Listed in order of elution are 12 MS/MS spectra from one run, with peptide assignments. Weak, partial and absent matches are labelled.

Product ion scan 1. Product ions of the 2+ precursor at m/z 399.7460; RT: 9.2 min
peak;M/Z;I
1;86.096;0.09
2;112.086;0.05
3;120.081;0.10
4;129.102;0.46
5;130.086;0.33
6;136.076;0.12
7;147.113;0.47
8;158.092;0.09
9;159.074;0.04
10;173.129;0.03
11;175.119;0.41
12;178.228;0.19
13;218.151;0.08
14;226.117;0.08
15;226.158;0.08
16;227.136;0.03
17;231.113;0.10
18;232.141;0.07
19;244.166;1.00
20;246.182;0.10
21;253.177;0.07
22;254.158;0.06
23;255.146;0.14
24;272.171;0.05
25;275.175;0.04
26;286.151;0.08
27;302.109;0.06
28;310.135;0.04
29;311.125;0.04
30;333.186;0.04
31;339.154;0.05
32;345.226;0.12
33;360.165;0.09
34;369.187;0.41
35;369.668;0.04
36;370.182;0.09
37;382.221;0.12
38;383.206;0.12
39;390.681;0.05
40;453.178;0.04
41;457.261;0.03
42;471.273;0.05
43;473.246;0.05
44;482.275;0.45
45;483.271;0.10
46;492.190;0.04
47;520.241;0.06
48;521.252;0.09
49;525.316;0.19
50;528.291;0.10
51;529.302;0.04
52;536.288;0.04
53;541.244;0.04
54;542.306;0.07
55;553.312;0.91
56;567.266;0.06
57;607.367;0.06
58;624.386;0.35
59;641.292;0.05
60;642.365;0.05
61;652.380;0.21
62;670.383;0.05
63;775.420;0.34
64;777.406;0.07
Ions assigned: no assignments
Sequence: no reliable match

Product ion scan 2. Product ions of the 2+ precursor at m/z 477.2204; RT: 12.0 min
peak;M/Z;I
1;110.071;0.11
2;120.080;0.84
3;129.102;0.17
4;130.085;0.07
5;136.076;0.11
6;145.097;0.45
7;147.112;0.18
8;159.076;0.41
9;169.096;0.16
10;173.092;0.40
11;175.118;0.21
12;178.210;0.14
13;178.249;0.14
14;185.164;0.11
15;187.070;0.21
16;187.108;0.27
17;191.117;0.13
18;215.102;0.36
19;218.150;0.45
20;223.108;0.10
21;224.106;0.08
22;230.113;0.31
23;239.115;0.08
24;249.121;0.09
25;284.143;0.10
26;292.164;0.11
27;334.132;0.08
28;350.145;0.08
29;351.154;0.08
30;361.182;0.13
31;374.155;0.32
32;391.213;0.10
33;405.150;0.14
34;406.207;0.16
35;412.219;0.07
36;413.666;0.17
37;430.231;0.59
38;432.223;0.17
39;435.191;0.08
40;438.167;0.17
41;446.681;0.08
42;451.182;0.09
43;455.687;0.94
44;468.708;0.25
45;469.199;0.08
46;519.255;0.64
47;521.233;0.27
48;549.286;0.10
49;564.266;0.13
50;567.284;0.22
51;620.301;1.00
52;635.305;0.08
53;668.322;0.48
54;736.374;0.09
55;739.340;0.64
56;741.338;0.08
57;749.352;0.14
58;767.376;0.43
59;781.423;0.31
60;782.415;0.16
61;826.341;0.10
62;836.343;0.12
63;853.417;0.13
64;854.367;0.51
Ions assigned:
y1 175.12
y3 361.18
y4 432.22
y5 519.26
y6 620.30
y7 767.38
b2 187.07
b4 435.19
y7-H2O 749.35
a2 159.08
p-NH3++ 468.71
imm F 120.08
Sequence: DAFTSAGER (confidence 0.95)
Mods: none

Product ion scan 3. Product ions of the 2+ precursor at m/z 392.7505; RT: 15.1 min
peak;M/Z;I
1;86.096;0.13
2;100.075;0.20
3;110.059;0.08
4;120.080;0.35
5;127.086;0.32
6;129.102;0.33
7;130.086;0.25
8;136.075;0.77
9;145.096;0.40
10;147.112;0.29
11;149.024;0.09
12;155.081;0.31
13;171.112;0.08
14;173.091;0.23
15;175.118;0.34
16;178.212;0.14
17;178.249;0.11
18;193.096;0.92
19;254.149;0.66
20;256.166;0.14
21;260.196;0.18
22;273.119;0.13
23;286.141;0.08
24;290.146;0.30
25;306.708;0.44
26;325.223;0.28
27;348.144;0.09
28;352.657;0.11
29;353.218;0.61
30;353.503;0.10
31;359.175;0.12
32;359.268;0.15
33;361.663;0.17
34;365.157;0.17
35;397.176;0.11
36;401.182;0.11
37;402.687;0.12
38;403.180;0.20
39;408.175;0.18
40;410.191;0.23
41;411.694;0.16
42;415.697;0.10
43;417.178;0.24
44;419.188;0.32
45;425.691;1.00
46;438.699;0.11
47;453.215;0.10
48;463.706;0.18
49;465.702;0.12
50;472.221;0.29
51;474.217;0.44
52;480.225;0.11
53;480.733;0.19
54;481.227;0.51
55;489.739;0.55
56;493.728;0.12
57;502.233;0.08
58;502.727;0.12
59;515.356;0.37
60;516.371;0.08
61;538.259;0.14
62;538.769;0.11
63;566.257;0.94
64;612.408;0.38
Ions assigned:
y1 147.11
y2 260.20
y3 359.27
y5 515.36
y6 612.41
y6++ 306.71
b2 173.09
y1-H2O 129.10
y1-NH3 130.09
b2-H2O 155.08
a2 145.10
imm L/I 86.10
Sequence: ATPGVVIK (confidence 0.75)

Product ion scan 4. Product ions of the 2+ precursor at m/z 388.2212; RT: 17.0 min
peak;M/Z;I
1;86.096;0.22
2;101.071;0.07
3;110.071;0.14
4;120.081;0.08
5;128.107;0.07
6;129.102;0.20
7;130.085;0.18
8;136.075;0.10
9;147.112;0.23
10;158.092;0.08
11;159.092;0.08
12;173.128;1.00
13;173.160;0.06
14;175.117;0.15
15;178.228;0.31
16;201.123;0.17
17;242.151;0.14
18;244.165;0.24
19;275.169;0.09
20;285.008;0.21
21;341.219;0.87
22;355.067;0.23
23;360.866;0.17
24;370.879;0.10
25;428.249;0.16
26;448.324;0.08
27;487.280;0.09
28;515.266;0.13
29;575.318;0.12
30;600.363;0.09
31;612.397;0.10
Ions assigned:
y1 147.11
y2 244.17
y3 341.22
y4 428.25
y5 575.32
b2 201.12
y1-H2O 129.10
y1-NH3 130.09
a2 173.13
imm F 120.08
Sequence: TVFSPPK (confidence 0.95)
Mods: none

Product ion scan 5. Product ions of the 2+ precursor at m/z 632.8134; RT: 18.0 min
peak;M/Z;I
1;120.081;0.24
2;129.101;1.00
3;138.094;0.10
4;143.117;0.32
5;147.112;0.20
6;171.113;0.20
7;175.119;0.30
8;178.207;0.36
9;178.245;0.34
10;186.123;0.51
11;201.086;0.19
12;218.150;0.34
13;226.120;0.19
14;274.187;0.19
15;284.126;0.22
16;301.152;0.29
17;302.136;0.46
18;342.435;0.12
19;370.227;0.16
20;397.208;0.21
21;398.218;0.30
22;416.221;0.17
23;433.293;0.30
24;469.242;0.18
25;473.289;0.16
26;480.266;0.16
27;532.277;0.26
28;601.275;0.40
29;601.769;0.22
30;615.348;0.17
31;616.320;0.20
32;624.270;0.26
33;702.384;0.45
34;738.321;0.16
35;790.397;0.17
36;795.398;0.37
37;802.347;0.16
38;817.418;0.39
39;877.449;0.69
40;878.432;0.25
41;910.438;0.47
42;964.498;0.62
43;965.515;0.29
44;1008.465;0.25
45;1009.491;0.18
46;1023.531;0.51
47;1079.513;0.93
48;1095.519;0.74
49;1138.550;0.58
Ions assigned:
y1 175.12
y2 274.19
y4 532.28
y6 702.38
y7 817.42
y8 964.50
y9 1079.51
b2 186.12
b3 301.15
b3-NH3 284.13
imm F 120.08
Sequence: GKDFDAVEEVR (confidence 0.95)
Mods: none

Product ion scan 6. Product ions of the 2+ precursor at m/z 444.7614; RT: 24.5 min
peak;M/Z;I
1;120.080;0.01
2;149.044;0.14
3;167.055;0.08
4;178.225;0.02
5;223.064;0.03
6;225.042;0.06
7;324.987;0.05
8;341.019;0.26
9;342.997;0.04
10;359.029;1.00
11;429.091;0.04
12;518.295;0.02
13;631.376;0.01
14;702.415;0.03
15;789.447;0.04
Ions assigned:
y4 518.30
y5 631.38
y6 702.42
y7 789.45
Sequence: VSALTELR (confidence 0.90)
Mods: none

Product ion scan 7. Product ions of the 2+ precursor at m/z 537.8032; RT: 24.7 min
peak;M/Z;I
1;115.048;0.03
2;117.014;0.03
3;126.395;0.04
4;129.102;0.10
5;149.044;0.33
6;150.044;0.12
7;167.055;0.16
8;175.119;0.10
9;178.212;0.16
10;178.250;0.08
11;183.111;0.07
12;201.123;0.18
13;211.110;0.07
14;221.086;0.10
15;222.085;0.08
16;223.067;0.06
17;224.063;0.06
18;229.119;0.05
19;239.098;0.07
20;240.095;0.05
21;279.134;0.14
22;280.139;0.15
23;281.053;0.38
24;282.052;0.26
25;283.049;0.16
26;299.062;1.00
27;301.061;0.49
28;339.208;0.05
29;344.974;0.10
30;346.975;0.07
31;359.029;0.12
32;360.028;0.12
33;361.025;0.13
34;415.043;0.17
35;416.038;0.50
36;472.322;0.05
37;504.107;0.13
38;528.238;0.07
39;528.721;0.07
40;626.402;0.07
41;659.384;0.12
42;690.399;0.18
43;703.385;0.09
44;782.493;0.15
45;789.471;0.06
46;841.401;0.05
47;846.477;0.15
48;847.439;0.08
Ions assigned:
y1 175.12
y4 472.32
y6 690.40
y7 789.47
y8 846.48
b2 229.12
y6-CH4SO 626.40
y8-CH4SO 782.49
b2-H2O 211.11
a2 201.12
Sequence: EVGVAM(ox)VVVR (confidence 0.85)
Mods: oxidation on M6

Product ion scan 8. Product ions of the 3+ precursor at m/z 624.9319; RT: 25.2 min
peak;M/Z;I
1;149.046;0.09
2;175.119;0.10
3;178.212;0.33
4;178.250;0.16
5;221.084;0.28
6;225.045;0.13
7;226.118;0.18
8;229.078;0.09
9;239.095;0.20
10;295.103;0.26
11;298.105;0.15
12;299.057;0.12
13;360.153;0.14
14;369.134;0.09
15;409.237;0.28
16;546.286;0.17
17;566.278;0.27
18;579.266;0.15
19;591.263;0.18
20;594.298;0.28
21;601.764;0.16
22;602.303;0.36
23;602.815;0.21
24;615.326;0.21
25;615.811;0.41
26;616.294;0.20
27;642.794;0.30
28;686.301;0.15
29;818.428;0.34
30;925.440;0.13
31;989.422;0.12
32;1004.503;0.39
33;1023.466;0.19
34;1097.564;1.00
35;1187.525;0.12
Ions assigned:
y1 175.12
y3 409.24
y4 546.29
y7 925.44
y9 1187.53
y10++ 642.79
y11++ 686.30
b2 229.08
b3-H2O 298.11
b4-H2O 369.13
int. PFD 360.15
Sequence: (ac)-ADSADSPFDYSEHPHR (confidence 0.99)
Mods: acetylation on the N-terminus

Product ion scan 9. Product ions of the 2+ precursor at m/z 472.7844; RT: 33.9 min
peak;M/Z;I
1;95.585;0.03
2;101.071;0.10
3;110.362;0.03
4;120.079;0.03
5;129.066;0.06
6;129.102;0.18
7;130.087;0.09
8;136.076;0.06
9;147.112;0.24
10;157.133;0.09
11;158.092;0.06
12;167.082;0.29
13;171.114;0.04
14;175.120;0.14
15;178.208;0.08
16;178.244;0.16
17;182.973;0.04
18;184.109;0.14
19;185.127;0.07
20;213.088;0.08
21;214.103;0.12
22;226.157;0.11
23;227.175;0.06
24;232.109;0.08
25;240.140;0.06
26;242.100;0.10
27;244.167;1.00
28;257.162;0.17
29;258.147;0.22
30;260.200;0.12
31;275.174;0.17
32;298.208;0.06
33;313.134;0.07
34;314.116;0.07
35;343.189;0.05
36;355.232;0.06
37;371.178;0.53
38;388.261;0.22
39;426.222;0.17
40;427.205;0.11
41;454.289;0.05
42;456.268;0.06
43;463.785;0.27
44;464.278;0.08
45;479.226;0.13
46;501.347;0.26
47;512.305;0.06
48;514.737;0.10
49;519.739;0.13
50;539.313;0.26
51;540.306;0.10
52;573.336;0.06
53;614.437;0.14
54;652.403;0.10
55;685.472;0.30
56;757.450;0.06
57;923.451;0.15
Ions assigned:
y1 147.11
y2 275.17
y3 388.26
y4 501.35
y5 614.44
y6 685.47
y1-H2O 129.10
y1-NH3 130.09
y2-H2O 257.16
y2-NH3 258.15
b2-H2O 242.10
b3-H2O 313.13
b3-NH3 314.12
b4-H2O 426.22
b4-NH3 427.21
b5-H2O 539.31
b6-H2O 652.40
a1 101.07
p-H2O++ 463.79
p-NH3++ 464.28
Sequence: QMALLLQK (confidence 0.95)
Mods: none

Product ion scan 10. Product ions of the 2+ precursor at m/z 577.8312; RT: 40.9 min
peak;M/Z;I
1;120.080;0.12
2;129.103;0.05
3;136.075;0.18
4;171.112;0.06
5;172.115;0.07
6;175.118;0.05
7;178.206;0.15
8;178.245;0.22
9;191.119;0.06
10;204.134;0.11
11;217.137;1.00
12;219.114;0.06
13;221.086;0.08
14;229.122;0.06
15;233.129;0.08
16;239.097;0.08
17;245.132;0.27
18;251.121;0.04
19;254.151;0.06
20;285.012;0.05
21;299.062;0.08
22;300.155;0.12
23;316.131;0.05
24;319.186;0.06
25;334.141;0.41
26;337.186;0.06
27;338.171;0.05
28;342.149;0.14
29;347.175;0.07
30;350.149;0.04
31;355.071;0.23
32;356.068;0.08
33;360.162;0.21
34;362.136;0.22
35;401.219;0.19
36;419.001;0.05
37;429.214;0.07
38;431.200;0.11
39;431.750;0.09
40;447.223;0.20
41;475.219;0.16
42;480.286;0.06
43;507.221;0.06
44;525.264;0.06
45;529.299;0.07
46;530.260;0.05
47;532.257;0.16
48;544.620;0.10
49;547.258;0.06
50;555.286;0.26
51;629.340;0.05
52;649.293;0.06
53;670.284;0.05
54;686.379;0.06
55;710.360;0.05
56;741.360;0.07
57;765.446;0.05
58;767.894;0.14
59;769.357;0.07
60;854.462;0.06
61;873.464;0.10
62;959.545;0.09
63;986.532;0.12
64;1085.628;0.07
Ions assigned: no assignments
Sequence: none found

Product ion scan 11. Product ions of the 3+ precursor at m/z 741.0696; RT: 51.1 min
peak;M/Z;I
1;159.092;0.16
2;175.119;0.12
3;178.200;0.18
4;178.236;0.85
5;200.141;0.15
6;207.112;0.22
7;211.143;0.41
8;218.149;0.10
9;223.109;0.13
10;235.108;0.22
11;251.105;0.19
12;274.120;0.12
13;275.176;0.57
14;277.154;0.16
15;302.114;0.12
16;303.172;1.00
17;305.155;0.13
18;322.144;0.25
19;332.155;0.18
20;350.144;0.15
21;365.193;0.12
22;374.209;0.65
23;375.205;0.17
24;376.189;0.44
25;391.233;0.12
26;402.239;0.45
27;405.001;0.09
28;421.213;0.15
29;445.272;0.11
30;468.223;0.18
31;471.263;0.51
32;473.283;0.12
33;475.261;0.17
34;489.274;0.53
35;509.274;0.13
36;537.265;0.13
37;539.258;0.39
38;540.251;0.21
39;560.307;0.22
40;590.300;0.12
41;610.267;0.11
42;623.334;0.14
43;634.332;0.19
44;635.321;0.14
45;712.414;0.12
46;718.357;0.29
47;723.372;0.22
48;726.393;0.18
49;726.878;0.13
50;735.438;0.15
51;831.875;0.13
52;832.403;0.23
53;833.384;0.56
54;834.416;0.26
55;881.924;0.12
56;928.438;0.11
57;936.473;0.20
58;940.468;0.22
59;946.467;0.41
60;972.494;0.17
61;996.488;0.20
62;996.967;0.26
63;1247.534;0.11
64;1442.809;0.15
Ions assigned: no assignments
Sequence: no reliable match

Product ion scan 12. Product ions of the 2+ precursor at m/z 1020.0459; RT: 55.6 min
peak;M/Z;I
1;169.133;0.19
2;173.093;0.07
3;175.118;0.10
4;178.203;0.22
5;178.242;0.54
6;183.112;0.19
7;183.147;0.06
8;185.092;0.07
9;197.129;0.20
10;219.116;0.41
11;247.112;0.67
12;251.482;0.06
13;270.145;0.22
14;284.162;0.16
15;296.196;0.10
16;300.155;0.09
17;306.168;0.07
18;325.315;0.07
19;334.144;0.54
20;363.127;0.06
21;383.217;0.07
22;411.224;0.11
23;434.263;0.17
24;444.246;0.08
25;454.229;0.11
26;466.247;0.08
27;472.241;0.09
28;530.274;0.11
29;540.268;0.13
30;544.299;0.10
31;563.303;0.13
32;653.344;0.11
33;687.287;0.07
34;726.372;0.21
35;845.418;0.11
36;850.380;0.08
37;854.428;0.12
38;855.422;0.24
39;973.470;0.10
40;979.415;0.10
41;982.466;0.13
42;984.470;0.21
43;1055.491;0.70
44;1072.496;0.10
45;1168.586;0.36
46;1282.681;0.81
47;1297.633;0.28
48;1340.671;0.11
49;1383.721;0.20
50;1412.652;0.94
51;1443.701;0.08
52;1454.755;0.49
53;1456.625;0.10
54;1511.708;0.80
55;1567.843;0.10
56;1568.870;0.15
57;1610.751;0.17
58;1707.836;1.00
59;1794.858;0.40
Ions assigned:
y1 175.12
y7 845.42
y8 973.47
y11 1282.68
y12 1383.72
y13 1454.76
y14 1567.84
b2 173.09
b5 472.24
y5-H2O 653.34
y10-NH3 1168.59
b5-H2O 454.23
a5 444.25
Sequence: ATLDAIATPIVQSSTFTFR (confidence 0.90)
Mods: none
Likely also present: M(ox)VSPVVDEIAEEYESSIK, charge 2, m/z 1020.99; its peaks: b2 247.11, b3 334.14, y4 434.26, y5 563.30, y9 1055.49, y13 1511.71, y15 1707.84, y16 1794.86

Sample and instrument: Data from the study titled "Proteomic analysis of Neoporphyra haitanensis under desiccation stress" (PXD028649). The sample comes from Pyropia haitanensis. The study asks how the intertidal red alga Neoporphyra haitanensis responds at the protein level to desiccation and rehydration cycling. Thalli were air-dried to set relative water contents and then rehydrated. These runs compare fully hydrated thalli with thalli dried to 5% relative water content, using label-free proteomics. Freeze-dried thalli lysed in SDT buffer, acetone-precipitated, trypsin-digested, desalted; peptides fractionated and analysed by nano-LC (Easy-nLC 1200, PepMap C18) MS/MS on an Orbitrap Fusion Lumos; label-free quantification. Sample details: material: thalli; treatment: desiccation to 5% relative water content. Cleaved with trypsin. Mass spectrometer: Orbitrap Fusion Lumos. Fragmentation method: HCD.